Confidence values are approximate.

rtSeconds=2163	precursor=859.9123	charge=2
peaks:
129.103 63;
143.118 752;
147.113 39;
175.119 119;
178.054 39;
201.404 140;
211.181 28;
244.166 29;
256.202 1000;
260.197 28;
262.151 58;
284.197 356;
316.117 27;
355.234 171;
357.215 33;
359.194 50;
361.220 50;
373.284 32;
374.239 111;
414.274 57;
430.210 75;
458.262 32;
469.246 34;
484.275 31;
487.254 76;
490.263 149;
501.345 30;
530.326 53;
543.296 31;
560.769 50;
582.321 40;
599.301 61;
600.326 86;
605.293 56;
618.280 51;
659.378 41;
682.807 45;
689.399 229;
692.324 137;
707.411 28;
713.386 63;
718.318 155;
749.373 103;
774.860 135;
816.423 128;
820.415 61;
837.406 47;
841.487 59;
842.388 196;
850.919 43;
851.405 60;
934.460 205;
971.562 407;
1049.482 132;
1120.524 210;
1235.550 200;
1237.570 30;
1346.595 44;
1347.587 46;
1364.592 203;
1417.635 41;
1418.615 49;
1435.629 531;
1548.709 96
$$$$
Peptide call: [Carbamidomethyl]-LLAEDADNKSDEVSR
Match probability: 80%
Other possibilities: nothing close
Neutral mass: 1717.810 Da
Ion assignments: 143.118 a1, 175.119 y1, 256.202 a2, 262.151 y2, 284.197 b2, 316.117 internal AED, 355.234 b3, 361.220 y3, 484.275 b4, 490.263 y4, 560.769 y10 2+, 599.301 b5, 605.293 y5, 618.280 y11 2+, 682.807 y12 2+, 692.324 y6, 718.318 y13 2+, 774.860 y14 2+, 820.415 y7, 851.405 precursor-NH3 2+, 934.460 y8, 1049.482 y9, 1120.524 y10, 1235.550 y11, 1346.595 y12-H2O, 1347.587 y12-H2O iso1, 1364.592 y12, 1417.635 y13-H2O, 1418.615 y13-NH3, 1435.629 y13, 1548.709 y14

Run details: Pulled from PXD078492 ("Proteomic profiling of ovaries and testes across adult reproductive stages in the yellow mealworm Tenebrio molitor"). Biological source: Tenebrio molitor. The digestion used trypsin. The instrument was Q Exactive HF, and the fragmentation method was HCD.